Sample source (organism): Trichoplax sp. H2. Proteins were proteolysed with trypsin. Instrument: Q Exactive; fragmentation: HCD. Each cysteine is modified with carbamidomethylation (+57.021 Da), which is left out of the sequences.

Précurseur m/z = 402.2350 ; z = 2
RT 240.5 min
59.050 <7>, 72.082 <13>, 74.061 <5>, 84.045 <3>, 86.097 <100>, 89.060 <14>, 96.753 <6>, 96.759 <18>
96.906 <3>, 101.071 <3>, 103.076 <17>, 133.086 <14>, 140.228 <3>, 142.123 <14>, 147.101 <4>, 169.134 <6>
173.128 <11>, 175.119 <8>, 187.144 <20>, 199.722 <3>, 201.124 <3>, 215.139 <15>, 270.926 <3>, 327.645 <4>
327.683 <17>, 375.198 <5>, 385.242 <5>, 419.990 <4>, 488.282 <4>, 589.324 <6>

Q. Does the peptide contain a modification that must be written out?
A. No modifications to list.

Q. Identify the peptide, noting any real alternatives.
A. ITTIAER
Assignment confidence: fairly high

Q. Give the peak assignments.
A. 175.119 y1 | 375.198 y3 | 488.282 y4 | 589.324 y5 | 215.139 b2 | 187.144 a2 | 74.061 imm T | 84.045 imm E-H2O | 86.097 imm L/I

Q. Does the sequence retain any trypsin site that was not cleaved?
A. None.